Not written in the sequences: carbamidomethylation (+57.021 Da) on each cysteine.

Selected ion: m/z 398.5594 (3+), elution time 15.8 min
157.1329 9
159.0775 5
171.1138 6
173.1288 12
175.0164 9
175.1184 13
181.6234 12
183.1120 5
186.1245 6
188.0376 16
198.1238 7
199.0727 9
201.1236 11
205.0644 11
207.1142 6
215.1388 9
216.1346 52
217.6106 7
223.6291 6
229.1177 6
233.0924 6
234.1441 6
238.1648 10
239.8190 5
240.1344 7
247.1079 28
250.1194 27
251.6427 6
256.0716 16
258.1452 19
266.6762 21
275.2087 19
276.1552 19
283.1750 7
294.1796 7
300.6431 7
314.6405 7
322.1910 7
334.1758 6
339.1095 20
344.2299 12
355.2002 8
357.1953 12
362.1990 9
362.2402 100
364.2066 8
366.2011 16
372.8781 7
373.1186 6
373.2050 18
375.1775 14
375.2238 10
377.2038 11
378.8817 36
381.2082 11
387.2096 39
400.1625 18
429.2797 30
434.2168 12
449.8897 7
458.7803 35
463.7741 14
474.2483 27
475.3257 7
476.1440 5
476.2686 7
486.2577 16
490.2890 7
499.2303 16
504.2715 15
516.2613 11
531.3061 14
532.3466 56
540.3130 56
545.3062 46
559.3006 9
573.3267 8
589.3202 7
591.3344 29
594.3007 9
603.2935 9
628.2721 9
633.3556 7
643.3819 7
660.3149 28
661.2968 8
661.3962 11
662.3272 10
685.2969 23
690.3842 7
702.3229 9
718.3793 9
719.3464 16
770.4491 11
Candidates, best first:
- NYRVEGISKK (firm)
Theoretical neutral mass: 1192.6564 Da
Precursor mass error: -0.0 ppm
Intensity explained: 34%
Backbone bonds with an ion: 8 of 9
Taxon: Aquifex aeolicus
Fragment ions: 181.6234 y3^2, 217.6106 b3^2, 238.1648 y4^2, 240.1344 internal GIS-H2O, 250.1194 a2, 258.1452 internal GIS, 266.6762 y5^2, 275.2087 y2, 322.1910 y6-H2O^2, 344.2299 y3-H2O, 362.2402 y3, 434.2168 b3, 458.7803 y8^2, 475.3257 y4, 516.2613 b4-NH3, 531.3061 y9-H2O^2, 532.3466 y5, 540.3130 y9^2, 643.3819 y6-H2O, 661.3962 y6, 662.3272 b5, 702.3229 b6-NH3, 719.3464 b6

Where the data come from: Species sampled: Aquifex aeolicus. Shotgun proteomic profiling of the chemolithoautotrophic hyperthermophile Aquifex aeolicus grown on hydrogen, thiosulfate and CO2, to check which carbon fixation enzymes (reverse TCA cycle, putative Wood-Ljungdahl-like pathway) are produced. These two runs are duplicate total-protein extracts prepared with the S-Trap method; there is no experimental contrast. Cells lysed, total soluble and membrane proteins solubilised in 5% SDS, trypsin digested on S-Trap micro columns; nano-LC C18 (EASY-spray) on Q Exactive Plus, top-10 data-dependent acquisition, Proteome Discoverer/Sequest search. Sample details: strain: VF5; material: cells; medium: SME mineral medium with H2/CO2 and thiosulfate; time: late exponential phase; extract: soluble fraction. Protein cleavage by trypsin. Precursor fragmentation: HCD.